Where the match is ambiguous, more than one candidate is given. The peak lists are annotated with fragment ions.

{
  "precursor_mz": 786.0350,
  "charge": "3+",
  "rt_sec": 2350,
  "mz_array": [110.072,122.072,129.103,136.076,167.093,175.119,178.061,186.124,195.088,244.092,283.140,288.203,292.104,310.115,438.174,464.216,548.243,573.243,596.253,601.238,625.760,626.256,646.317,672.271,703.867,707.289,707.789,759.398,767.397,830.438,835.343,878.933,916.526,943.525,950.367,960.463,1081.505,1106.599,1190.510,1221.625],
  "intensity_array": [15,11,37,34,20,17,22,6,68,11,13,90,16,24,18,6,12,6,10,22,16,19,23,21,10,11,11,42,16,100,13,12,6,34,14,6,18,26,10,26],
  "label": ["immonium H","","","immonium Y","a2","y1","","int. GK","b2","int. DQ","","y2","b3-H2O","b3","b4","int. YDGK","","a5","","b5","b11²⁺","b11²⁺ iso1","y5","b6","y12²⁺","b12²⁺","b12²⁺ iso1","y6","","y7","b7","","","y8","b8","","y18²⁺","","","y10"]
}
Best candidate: GHDQYAYDGKDYIALNEDLR
Reliability: good
Could also be: GHN[Deamidated]QYAYDGKDYIALNEDLR (speculative)
Formula: C103H150N28O36
Monoisotopic mass: 2355.0768 Da
Error: +2.7 ppm

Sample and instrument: Biological source: Homo sapiens. Fragmentation = HCD.